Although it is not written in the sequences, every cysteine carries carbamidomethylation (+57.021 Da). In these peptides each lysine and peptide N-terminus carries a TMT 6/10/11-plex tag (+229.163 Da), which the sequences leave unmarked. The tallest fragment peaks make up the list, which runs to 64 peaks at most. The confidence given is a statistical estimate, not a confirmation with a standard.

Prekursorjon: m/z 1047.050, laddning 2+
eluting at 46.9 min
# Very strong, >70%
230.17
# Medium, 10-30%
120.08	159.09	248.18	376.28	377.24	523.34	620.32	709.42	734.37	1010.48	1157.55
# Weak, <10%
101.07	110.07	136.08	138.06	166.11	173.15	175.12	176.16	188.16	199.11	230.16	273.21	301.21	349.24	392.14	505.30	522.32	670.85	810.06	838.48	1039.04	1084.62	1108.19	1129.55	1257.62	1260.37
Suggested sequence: FQDNFEFVQWFK (99%)
Molecular formula: C97[13C]8H143N19[15N]2O24 | Calculated mass: 2092.0824 Da | Matched intensity: 75% | Backbone bonds with an ion: 9 of 11 | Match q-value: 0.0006 | Observed mass: 2092.085 Da | Stretches of unproven order: F5-E6, V8-Q9
Labelled peaks: y1 (376.28) | y2 (523.34) | y3 (709.42) | b1 (377.24) | b2 (505.30) | b3 (620.32) | b4 (734.37) | b6 (1010.48) | b7 (1157.55) | a1 (349.24) | a7 (1129.55) | immonium Q (101.07) | immonium F (120.08) | immonium W (159.09) | whole tag (230.17)

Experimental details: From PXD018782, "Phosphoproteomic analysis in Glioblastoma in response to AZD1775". Sample origin: Homo sapiens. Protease for the digest: trypsin. Fragmentation method: HCD.